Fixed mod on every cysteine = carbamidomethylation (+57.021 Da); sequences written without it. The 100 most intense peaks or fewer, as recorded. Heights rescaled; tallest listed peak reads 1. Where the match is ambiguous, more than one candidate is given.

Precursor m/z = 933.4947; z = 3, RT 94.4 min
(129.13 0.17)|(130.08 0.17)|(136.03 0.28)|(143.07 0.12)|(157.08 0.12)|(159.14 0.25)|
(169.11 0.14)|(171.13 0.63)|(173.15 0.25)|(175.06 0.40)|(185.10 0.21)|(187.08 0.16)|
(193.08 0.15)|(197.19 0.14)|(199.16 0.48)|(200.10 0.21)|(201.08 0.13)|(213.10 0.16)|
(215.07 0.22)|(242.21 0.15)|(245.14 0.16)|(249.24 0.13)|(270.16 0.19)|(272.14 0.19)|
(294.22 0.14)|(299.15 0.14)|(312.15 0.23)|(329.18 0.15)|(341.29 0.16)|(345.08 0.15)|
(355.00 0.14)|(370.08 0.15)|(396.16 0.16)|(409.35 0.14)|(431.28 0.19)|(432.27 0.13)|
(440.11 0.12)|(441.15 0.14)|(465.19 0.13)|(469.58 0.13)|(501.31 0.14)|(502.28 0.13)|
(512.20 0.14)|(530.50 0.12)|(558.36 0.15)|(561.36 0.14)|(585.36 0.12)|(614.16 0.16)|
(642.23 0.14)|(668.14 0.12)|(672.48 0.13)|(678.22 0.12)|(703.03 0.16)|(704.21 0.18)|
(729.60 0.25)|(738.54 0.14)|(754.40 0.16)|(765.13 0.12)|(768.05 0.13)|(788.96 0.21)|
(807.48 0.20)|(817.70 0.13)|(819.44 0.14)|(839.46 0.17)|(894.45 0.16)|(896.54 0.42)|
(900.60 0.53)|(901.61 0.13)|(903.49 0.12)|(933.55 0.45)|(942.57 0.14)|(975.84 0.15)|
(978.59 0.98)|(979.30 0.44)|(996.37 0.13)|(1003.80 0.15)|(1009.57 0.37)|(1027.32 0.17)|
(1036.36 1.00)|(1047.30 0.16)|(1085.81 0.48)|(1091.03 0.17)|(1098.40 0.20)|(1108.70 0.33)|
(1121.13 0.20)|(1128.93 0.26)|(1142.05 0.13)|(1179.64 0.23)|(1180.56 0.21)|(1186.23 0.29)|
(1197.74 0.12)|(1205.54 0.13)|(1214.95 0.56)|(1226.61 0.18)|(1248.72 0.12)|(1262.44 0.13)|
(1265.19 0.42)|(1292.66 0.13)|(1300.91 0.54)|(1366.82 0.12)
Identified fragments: immonium Y at 136.03; y1-H2O+ at 157.08; immonium W at 159.14; a2+ at 171.13; y1+ at 175.06; b2+ at 199.16; a3+ at 242.21; b3+ at 270.16; y13++ at 807.48; y14++ or b10+ at 900.60; y16++ at 978.59; y17++ at 1036.36; y18++ at 1085.81; y20++ at 1186.23; y21++ at 1214.95; y22++ at 1265.19; y23++ at 1300.91
Shortlist: {"VVATGNSVDGVWQQLLQGYQRPQVR": "high"}
Formula: C123H196N38O37; Calculated monoisotopic mass: 2797.4624 Da; Precursor mass error: -0.0 ppm; Protein match: Metallopeptidase, zinc binding (MSMEG_3000, A0QWN0); Precursor neutral mass: 2797.462 Da; Order not shown by the fragments: N6-S7, G10-W12, Q13-V24

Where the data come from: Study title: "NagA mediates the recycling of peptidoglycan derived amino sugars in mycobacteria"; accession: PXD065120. The sample analysed here came from Mycolicibacterium smegmatis. Proteins were proteolysed with trypsin. Acquisition instrument: Orbitrap Fusion. Fragment masses are of low resolution, good to about 0.5 m/z.